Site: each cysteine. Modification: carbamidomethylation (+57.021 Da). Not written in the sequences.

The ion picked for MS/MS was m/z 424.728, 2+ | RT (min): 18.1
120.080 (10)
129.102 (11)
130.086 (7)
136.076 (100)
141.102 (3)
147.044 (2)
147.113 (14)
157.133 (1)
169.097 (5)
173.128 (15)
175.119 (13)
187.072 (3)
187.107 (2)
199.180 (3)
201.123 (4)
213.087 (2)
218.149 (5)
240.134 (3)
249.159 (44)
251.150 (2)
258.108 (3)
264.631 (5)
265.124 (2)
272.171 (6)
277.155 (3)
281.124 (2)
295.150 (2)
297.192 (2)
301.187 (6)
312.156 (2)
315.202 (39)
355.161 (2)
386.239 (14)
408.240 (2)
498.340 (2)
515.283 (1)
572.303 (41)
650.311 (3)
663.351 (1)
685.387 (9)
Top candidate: YIGEAPAK [99%]
PTMs: none | Chemical formula: C39H61N9O12 | Backbone bonds with an ion: 7 of 7 | Source protein: Biotin carboxylase (lpg1829, Q5ZUG9) | Position in protein: 73-80 | Species: Legionella pneumophila | Measured neutral mass: 847.441 Da
Fragment ions: 147.113 = y1 | 218.149 = y2 | 315.202 = y3 | 386.239 = y4 | 515.283 = y5 | 572.303 = y6 | 685.387 = y7 | 277.155 = b2 | 129.102 = y1-H2O | 130.086 = y1-NH3 | 201.123 = y2-NH3 | 297.192 = y3-H2O | 249.159 = a2 | 141.102 = internal AP-CO | 169.097 = internal AP | 187.072 = internal GE | 240.134 = internal APA | 258.108 = internal GEA | 355.161 = internal GEAP | 136.076 = Imm-Y

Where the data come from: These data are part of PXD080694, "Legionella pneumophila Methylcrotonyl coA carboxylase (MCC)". The study's record names Legionella pneumophila subsp. pneumophila and Legionella pneumophila subsp. pneumophila str. Philadelphia 1. Experimental condition: strain: Philadelphia 1 (ATCC 33152); extract: StrepXT affinity purification, SDS-PAGE gel band. The proteins were cleaved with trypsin. Instrument = Orbitrap Exploris 240.